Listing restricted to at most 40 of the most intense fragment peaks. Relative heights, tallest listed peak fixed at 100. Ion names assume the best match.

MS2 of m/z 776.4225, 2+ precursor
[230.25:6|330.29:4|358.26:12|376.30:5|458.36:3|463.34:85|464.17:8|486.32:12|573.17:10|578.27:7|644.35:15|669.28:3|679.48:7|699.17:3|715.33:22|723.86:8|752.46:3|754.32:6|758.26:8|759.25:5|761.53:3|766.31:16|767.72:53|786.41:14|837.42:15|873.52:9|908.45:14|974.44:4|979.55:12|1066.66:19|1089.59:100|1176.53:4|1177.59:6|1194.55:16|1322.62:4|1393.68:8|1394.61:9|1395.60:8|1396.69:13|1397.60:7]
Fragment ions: y(1) (376.30), y(2) (463.34), y(3) (578.27), y(4) (679.48), y(5) (766.31), y(6) (837.42), y(7) (908.45), y(8) (979.55), y(9) (1066.66), y(10) (1194.55), b(1) (358.26), b(2) (486.32), b(3) (573.17), b(4) (644.35), b(5) (715.33), b(6) (786.41), b(7) (873.52), b(8) (974.44), b(9) (1089.59), b(10) (1176.53), y(10)-NH3 (1177.59), a(1) (330.29), a(2) (458.36), prec-H2O++ (767.72), y(2) 13C (464.17)
Top hit: (+229.16)-QQSAAASTDSK(+229.16)
How sure: firm
Could also be: -
Mods: a TMT 6/10/11-plex tag on the N-terminus and a TMT 6/10/11-plex tag on K11; Theoretical neutral mass: 1550.8306 Da; Error: -0.1 ppm; Explained intensity: 83%; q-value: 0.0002; Organism: Mus musculus; Measured neutral mass: 1550.830 Da; Residues whose order the peaks leave open: none

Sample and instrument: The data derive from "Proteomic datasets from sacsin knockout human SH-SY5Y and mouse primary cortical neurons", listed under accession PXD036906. The sample material stems from Mus musculus. The protein sample was treated with trypsin for digestion. Frag. method: CID. Fragments were measured at unit resolution, so match them within 0.5 m/z.